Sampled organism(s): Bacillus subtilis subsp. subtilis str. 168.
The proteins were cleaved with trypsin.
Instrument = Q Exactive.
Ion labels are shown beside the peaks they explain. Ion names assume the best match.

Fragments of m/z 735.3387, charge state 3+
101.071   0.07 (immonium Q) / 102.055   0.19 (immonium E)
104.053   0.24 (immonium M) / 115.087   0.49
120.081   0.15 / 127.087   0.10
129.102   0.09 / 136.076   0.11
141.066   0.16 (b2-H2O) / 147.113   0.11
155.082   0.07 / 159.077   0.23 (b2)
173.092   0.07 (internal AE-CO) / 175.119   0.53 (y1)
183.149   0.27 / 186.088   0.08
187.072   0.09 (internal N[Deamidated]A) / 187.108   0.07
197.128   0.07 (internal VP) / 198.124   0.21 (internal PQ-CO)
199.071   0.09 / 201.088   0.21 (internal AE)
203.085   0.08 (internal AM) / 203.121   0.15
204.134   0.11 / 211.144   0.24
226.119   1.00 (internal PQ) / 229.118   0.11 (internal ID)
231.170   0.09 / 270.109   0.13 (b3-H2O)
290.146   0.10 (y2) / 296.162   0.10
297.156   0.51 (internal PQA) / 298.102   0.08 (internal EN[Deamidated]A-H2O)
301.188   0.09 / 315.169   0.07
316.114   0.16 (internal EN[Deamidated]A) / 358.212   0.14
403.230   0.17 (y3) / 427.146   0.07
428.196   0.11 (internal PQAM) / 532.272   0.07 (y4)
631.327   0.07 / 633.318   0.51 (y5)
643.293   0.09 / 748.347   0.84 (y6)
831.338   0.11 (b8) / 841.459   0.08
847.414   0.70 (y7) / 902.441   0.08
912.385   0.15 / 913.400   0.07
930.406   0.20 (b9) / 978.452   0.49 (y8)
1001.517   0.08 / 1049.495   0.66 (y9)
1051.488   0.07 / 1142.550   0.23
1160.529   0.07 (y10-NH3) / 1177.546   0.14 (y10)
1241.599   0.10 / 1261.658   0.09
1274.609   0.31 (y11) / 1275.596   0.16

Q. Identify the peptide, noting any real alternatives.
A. ASEN[Deamidated]AEIDVPQAMVDTELDR
How sure: 95%

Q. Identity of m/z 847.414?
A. m/z 847.414 is assigned as y7, that is, the last 7 residues (VDTELDR), charge 1+.